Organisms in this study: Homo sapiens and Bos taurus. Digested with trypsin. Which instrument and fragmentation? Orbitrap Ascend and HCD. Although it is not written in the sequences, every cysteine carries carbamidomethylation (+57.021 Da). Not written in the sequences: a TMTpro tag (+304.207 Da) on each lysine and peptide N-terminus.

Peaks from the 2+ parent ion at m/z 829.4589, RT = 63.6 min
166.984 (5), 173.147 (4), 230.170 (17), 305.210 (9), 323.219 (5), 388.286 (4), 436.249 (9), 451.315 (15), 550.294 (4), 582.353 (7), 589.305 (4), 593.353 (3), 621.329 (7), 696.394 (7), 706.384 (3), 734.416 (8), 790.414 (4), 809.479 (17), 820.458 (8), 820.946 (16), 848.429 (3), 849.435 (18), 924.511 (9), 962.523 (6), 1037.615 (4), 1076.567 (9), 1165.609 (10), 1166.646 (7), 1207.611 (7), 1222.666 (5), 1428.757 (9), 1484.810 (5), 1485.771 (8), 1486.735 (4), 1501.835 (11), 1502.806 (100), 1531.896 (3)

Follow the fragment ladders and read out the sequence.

Precursor neutral mass is 1656.903 Da (m/z 829.4589, charge state 2+).

y series, C-terminal end first, starting from the mass of water plus a proton (19.018):
y1 451.315: +432.297 = K(+304.21)
y2 582.353: +131.038 = M
y3 696.394: +114.041 = N
y4 809.479: +113.085 = L/I
y5 924.511: +115.032 = D
y? 1222.666: +298.155 = residues left unassigned
Intact peptide (MH+) less the final y ion: 435.24 = M with the terminal +304.21

b ladder, read from the N-terminal end, beginning with a proton (1.007):
b1 436.249: +435.242 = M with the terminal +304.21
b2 550.294: +114.045 = N
b3 621.329: +71.035 = A
b4 734.416: +113.087 = L/I
b5 849.435: +115.019 = D
b6 962.523: +113.088 = L/I
b7 1076.567: +114.044 = N
b8 1207.611: +131.044 = M
From the last b ion up to MH+ less water: 432.29 = K(+304.21)

MNALDLNMK is the matched peptide, and its calculated mass is 1656.919 Da. The mass differences alone cannot distinguish L from I.

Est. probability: 0.99
What each peak is:
intact tag 305.210
b1 436.249
y1 451.315
b2 550.294
y2 582.353
b3 621.329
y3 696.394
b4 734.416
y4 809.479
prec-H2O++ 820.458
prec-NH3++ 820.946
b5 849.435
y5 924.511
b6 962.523
b7 1076.567
b8 1207.611
y8 1222.666